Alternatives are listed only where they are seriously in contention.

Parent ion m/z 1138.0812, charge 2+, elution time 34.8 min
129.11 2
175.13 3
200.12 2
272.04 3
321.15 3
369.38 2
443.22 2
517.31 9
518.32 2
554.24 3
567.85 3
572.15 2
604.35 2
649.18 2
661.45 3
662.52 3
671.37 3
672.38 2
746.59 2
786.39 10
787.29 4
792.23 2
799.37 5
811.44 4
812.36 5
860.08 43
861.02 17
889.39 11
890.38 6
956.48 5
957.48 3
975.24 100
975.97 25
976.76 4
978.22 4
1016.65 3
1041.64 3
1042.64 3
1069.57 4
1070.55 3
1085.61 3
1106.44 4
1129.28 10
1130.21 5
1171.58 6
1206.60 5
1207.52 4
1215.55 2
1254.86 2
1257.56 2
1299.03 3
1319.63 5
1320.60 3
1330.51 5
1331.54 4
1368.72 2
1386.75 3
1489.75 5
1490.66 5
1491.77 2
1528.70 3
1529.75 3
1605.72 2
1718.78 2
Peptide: no confident match

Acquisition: Digestion protease: trypsin. The fragmentation method was HCD, and the measurements were made on Orbitrap Fusion. Fragment m/z values are accurate only to about 0.5.